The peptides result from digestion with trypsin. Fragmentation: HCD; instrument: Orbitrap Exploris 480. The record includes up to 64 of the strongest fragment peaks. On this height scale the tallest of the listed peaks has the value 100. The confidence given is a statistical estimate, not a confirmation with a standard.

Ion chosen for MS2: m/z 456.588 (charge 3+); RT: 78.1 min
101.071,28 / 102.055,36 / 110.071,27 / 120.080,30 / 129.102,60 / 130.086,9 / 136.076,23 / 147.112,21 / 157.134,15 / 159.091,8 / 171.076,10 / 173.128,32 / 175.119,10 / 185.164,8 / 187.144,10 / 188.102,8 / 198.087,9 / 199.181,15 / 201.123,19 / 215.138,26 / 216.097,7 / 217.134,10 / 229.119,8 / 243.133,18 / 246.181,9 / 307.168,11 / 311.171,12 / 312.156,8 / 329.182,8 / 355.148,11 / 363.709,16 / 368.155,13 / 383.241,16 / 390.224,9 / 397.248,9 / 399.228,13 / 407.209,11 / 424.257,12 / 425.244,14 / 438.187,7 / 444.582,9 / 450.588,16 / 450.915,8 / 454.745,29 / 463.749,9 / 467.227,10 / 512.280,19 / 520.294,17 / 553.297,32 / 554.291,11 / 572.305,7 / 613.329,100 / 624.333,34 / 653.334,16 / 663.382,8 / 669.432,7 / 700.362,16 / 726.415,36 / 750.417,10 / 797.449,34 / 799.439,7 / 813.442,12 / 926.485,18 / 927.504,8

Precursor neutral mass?
It comes to 1366.742 Da, via (m/z − 1.00728) × 3.

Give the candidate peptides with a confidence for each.
QSLLEALTEHVK
Assignment confidence: very high

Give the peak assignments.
{"y1": 147.11, "y2": 246.18, "y3": 383.24, "y4": 512.28, "y5": 613.33, "y5++": 307.17, "y6": 726.42, "y6++": 363.71, "y7": 797.45, "y7++": 399.23, "y8": 926.49, "y8++": 463.75, "y9++": 520.29, "b2": 216.10, "b3": 329.18, "y1-H2O": 129.10, "y1-NH3": 130.09, "y7-H2O++": 390.22, "y8-H2O++": 454.75, "b2-H2O": 198.09, "b3-H2O": 311.17, "b3-NH3": 312.16, "b4-H2O": 424.26, "b4-NH3": 425.24, "b5-H2O": 553.30, "b6-H2O": 624.33, "a1": 101.07, "a2": 188.10, "prec-H2O+++": 450.59, "prec-NH3+++": 450.92, "internal-SL-CO": 173.13, "internal-LT-CO": 187.14, "internal-SL": 201.12, "internal-LT": 215.14, "internal-LE": 243.13, "internal-TEH": 368.16, "Imm-E": 102.06, "Imm-H": 110.07}

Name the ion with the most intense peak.
Ion y5 is the peak at m/z 613.329: the last 5 residues (TEHVK), charge 1+.

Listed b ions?
b2 and b3.

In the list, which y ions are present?
y1, y2, y3, y4, y5, y6, y7, y8 and y9.